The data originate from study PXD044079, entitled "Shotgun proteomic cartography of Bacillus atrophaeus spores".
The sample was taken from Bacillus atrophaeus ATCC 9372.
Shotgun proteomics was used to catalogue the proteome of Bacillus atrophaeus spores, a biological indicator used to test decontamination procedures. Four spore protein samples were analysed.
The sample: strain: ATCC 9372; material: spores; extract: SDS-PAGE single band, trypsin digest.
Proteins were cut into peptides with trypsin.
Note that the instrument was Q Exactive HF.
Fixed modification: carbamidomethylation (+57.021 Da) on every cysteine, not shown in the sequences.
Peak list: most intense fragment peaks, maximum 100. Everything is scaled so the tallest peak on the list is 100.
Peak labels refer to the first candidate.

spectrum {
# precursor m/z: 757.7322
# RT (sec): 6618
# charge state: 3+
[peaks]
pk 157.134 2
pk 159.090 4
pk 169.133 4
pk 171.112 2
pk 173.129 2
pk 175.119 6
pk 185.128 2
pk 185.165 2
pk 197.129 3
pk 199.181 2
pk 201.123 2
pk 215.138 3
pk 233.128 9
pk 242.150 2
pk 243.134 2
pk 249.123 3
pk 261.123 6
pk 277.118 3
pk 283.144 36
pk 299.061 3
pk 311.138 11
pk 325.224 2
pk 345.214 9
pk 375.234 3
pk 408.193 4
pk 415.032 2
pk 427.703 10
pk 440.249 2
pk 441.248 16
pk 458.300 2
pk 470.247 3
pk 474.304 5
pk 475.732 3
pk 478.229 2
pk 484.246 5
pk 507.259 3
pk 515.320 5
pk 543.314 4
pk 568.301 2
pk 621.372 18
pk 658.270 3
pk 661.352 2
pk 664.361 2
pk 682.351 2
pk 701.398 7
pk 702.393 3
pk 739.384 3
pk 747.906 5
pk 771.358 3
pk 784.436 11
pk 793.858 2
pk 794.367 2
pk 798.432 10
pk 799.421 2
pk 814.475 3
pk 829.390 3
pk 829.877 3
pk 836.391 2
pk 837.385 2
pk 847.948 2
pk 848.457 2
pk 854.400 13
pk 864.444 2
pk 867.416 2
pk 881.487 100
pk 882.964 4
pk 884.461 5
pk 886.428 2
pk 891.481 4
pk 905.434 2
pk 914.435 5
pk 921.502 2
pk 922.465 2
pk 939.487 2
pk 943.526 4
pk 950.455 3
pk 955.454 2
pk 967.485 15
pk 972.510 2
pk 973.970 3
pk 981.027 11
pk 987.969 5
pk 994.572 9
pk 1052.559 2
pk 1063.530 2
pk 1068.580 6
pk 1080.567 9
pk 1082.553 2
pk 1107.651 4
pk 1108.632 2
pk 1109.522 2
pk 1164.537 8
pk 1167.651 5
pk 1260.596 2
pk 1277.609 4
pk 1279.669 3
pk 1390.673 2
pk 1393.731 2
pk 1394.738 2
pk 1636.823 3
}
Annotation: {"y1 +R": 175.119, "y3 +TV": 375.234, "y4 +V": 474.304, "y5 +F": 621.372, "y6 +Y": 784.436, "y7 +P": 881.487, "y7 2+": 441.248, "y8 +L": 994.572, "y9 +L": 1107.651, "y12 +NGD": 1393.731, "y14 +DQ": 1636.823, "y15 2+ +K": 882.964, "y17 2+ +PV": 981.027, "b2 +YF": 311.138, "b3 +P": 408.193, "b4 +V": 507.259, "b10": 1164.537, "b11 +L": 1277.609, "y17-NH3 2+": 972.510, "b11-NH3": 1260.596, "a2": 283.144, "int(PV-CO)": 169.133, "int(VT-CO)": 173.129, "int(PV)": 197.129, "int(VT)": 201.123, "int(PY-CO)": 233.128, "int(PY)": 261.123, "int(PVK)": 325.224, "int(PVKD)": 440.249, "int(PVKDQN)": 682.351, "y12 iso1": 1394.738}
Top candidate: YFPVKDQNGDLLPYFVTVR
Estimated confidence: very high, 99%
Intensity explained: 55%
Protein match: Glycine--tRNA ligase beta subunit (glyS, A0ABM5LYU8)
Neutral mass: 2270.175 Da
Order not shown by the fragments: Y1-F2, D6-Q7, N8-D10, T17-V18